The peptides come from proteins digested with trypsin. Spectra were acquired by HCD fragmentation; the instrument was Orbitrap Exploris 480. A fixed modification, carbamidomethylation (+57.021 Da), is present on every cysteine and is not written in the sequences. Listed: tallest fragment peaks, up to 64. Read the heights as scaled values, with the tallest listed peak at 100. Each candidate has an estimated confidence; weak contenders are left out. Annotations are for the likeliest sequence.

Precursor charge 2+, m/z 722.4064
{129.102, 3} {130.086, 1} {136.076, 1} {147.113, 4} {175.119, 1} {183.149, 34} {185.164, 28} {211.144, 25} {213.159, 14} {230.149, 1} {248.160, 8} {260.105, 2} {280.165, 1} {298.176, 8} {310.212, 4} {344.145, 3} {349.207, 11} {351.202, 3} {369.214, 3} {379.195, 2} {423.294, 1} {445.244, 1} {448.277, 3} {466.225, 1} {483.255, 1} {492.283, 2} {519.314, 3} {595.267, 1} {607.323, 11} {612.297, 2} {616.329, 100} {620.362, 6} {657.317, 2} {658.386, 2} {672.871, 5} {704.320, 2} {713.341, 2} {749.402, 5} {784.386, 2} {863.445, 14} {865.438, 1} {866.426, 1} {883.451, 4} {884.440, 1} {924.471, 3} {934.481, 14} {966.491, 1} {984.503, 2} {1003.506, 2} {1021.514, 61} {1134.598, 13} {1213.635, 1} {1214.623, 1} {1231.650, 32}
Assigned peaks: 129.102 [y1-H2O], 130.086 [y1-NH3], 147.113 [y1], 183.149 [int(LP-CO)], 185.164 [a2], 211.144 [int(LP)], 213.159 [b2], 230.149 [y2-H2O], 248.160 [y2], 280.165 [int(PLS-H2O)], 298.176 [int(PLS)], 310.212 [b3], 349.207 [y3], 369.214 [int(PLSA)], 423.294 [b4], 448.277 [y4], 483.255 [int(PLSAN)], 519.314 [y5], 607.323 [y12-H2O(2+)], 612.297 [int(PLSANE)], 616.329 [y12(2+)], 620.362 [y6], 672.871 [y13(2+)], 749.402 [y7], 863.445 [y8], 934.481 [y9], 1003.506 [y10-H2O], 1021.514 [y10], 1134.598 [y11], 1213.635 [y12-H2O], 1214.623 [y12-NH3], 1231.650 [y12]
Hits:
1. VLPLSANETAVTTK, 0.99
Mods: none
Formula: C63H110N16O22
Calculated monoisotopic mass: 1442.7981 Da
Mass error: +0.1 ppm
Matched intensity: 91%
Neutral mass: 1442.798 Da